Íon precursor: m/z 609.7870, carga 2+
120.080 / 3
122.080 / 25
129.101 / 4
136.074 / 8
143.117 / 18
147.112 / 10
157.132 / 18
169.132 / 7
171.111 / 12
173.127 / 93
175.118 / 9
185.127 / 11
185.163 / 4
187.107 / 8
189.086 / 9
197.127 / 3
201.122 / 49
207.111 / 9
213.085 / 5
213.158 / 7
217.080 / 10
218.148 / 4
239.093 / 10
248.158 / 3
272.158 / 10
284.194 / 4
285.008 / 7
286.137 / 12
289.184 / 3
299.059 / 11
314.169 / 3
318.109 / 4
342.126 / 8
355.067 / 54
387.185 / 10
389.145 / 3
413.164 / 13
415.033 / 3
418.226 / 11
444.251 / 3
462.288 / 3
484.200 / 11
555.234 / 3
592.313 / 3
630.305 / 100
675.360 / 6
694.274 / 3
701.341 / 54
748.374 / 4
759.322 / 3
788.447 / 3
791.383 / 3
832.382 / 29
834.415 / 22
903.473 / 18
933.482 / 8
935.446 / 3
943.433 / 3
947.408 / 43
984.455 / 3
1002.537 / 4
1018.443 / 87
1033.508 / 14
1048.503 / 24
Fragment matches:
y1 147.11
y2 218.15
y3 289.18
y4 418.23
y6 630.31
y7 701.34
y8 832.38
y9 947.41
y10 1018.44
b2 201.12
b3 272.16
b4 387.19
y1-18 129.10
a2 173.13
internal-LA-28 157.13
internal-LA 185.13
internal-PD 213.09
internal-ADM 318.11
internal-PDE 342.13
internal-ADMA 389.15
internal-APDE 413.16
internal-PDEAA 484.20
Candidates, best first:
  SLADMAPDEAAK: 99%
Modified residues: none | Formula: C50H83N13O20S | Calculated monoisotopic mass: 1217.5598 Da | Error: -0.3 ppm | Cleavages seen: 9 of 11 | From protein: Obg-like ATPase 1 (YchF1, Q9SA73) | Position in protein: 269-280 | Species: Arabidopsis thaliana | Order taken from the database: S1-L2, P7-D8

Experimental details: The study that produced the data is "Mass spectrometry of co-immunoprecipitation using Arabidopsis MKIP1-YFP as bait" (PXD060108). Sampled organism(s): Arabidopsis thaliana. Experimental condition: strain: Col-0; extract: anti-YFP co-immunoprecipitate. Protein cleavage by trypsin. MS instrument: Q Exactive. These are deconvoluted peaks, so an ion of higher charge, the precursor included, can appear at its 1+ m/z.